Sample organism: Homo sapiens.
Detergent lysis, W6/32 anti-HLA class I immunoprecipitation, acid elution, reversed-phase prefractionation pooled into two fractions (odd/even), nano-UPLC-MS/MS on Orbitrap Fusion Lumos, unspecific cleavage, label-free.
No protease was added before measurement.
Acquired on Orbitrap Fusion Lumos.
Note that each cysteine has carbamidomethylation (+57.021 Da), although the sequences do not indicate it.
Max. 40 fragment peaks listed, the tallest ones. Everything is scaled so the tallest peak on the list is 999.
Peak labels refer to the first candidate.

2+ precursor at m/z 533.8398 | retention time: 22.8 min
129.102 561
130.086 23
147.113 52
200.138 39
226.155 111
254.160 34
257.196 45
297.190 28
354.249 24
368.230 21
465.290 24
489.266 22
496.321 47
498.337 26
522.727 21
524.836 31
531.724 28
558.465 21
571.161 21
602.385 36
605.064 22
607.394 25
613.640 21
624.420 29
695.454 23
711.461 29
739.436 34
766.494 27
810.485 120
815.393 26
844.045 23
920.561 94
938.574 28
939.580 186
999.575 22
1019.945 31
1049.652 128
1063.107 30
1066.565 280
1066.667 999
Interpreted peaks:
147.113 → y1
602.385 → y6
739.436 → y7
810.485 → y8
938.574 → y9
257.196 → b2
465.290 → b4
920.561 → b9
129.102 → y1-H2O
130.086 → y1-NH3
524.836 → parent-H2O(2+)
1066.667 → parent
Top candidate: KKAHLGTALK
Reliability: good, 90%
Modified residues: none; Formula: C48H87N15O12; Calculated monoisotopic mass: 1065.6659 Da; Mass error: -0.8 ppm; Intensity explained: 60%; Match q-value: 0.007